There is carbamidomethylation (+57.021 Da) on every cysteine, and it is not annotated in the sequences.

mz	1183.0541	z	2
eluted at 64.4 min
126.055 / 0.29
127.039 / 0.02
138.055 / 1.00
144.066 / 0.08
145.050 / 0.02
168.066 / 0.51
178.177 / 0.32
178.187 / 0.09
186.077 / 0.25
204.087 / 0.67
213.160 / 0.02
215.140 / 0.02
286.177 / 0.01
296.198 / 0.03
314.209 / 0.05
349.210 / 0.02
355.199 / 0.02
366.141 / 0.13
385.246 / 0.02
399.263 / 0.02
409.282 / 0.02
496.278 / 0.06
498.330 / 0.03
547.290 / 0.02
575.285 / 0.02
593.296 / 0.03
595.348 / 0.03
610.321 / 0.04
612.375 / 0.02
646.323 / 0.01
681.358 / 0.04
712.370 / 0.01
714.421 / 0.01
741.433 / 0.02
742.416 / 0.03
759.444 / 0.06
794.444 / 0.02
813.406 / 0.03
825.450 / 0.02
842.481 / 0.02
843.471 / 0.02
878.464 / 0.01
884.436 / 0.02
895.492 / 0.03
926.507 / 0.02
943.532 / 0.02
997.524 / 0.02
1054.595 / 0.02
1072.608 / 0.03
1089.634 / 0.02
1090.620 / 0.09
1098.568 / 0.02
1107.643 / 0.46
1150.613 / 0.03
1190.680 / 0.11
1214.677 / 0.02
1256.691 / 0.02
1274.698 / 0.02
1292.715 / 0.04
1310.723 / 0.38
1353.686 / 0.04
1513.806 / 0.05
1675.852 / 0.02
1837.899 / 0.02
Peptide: VLTLAN(+1257.45)FTTK 90%
Error: +4.5 ppm; Explained intensity: 75%; Backbone bonds with an ion: 6 of 9; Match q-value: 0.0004; From protein: Thy-1 membrane glycoprotein (Thy1, P01831); Organism: Mus musculus; Residues the ladder does not order: V1-L2, T8-K10
Fragment annotation: 138.055 = ox HexNAc fragment, 144.066 = ox HexNAc fragment, 168.066 = ox HexNAc-2H2O, 186.077 = ox HexNAc-H2O, 204.087 = ox HexNAc, 213.160 = b2, 215.140 = LT internal, 286.177 = TLA internal, 296.198 = b3-H2O, 314.209 = b3, 349.210 = y3, 366.141 = ox HexHexNAc, 399.263 = LTLA internal, 409.282 = b4-H2O, 496.278 = y4, 498.330 = b5, 593.296 = y5-NH3, 595.348 = b6-NH3, 610.321 = y5, 612.375 = b6, 681.358 = y6, 741.433 = b7-H2O, 742.416 = b7-NH3, 759.444 = b7, 794.444 = y7, 842.481 = b8-H2O, 843.471 = b8-NH3, 878.464 = y8-NH3, 895.492 = y8, 943.532 = b9-H2O, 1107.643 = Y0, 1310.723 = Y1, 1513.806 = Y2, 1675.852 = Y3, 1837.899 = Y4

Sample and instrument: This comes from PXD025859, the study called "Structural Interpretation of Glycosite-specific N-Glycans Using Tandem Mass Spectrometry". Conditions of this sample: organism: Mus musculus; material: brain; treatment: fucosidase. The peptides result from digestion with trypsin. The peptide ions were fragmented by HCD; the mass spectrometer was Orbitrap Fusion Lumos.